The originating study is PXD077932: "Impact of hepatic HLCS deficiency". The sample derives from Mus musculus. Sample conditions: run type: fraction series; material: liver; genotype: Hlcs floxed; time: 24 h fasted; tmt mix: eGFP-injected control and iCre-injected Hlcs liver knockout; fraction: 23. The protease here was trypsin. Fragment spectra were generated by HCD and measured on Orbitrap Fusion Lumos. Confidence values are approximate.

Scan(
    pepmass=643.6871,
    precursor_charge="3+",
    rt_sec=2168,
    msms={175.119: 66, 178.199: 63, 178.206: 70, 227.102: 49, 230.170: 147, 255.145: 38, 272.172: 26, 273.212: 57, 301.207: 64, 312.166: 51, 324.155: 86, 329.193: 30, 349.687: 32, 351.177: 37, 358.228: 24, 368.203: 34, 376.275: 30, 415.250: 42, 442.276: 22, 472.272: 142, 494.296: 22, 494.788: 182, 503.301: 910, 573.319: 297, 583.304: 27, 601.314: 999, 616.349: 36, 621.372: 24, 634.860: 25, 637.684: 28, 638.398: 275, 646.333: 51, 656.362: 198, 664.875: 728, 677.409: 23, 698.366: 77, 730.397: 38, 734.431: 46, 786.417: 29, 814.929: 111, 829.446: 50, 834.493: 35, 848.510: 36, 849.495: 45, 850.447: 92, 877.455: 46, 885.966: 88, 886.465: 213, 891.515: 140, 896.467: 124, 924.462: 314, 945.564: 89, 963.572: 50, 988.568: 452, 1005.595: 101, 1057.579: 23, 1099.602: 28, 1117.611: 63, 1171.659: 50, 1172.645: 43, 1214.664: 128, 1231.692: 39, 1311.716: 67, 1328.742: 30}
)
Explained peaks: y1 = 175.119 | y2 = 272.172 | y3 = 329.193 | y4 = 442.276 | y6 = 638.398 | y10 = 1005.595 | y10^2+ = 503.301 | y12 = 1231.692 | y12^2+ = 616.349 | y13 = 1328.742 | y13^2+ = 664.875 | y16^2+ = 786.417 | y17^2+ = 814.929 | b1 = 301.207 | b2 = 358.228 | b3 = 415.250 | b4 = 472.272 | b5 = 601.314 | b6 = 698.366 | b8 = 924.462 | b12^2+ = 646.333 | b16^2+ = 829.446 | y2-NH3 = 255.145 | y3-NH3 = 312.166 | y6-NH3 = 621.372 | y8-NH3 = 834.493 | y9-NH3 = 891.515 | y10-NH3 = 988.568 | y10-NH3^2+ = 494.788 | y11-NH3 = 1117.611 | y12-NH3 = 1214.664 | y13-NH3 = 1311.716 | y13-NH3^2+ = 656.362 | b5-H2O = 583.304 | a1 = 273.212 | a5 = 573.319 | a8 = 896.467 | parent-H2O^3+ = 637.684 | int. EP = 227.102 | int. EPP = 324.155 | int. PGGR = 368.203 | whole tag = 230.170
Leading candidate: (+229.16)-AGGGEPPEPGGRPVLGPR (prob. 99%)
Theoretical neutral mass: 1928.0431 Da
Cleavages seen: 12 of 17
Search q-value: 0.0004
Species: Mus musculus